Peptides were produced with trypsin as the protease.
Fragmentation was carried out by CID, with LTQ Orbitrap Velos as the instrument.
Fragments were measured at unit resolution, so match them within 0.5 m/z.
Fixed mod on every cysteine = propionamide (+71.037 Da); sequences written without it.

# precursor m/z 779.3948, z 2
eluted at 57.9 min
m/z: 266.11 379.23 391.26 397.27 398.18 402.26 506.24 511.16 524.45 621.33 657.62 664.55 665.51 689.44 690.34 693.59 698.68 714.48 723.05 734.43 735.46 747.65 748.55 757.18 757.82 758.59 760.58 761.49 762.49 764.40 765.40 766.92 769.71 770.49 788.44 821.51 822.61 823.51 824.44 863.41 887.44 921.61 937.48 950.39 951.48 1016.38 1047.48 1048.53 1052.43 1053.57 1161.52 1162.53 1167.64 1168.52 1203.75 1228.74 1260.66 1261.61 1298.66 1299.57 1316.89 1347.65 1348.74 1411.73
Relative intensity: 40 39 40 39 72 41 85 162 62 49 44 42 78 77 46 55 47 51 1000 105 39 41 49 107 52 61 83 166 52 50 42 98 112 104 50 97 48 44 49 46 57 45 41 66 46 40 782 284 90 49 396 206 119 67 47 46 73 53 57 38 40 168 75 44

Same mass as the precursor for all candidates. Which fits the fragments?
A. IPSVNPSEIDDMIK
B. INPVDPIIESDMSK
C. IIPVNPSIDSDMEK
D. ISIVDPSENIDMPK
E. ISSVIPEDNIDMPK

IPSVNPSEIDDMIK, labeled A. Matched b and y ions: 20 for A, 3 for B, 3 for C, 2 for D and 2 for E.

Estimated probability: 99%
Fragment annotation:
b4-H2O: 379.23
y3: 391.26
b4: 397.27
y4: 506.24
b5: 511.16
y9++: 524.45
y5: 621.33
y13++: 723.05
y6: 734.43
y6 iso1: 735.46
b8: 824.44
y7: 863.41
b9: 937.48
y8: 950.39
y8 iso1: 951.48
y9: 1047.48
y9 iso1: 1048.53
b10: 1052.43
b10 iso1: 1053.57
y10: 1161.52
y10 iso1: 1162.53
b11: 1167.64
b11 iso1: 1168.52
y11: 1260.66
y11 iso1: 1261.61
b12: 1298.66
b12 iso1: 1299.57
y12: 1347.65
y12 iso1: 1348.74
b13: 1411.73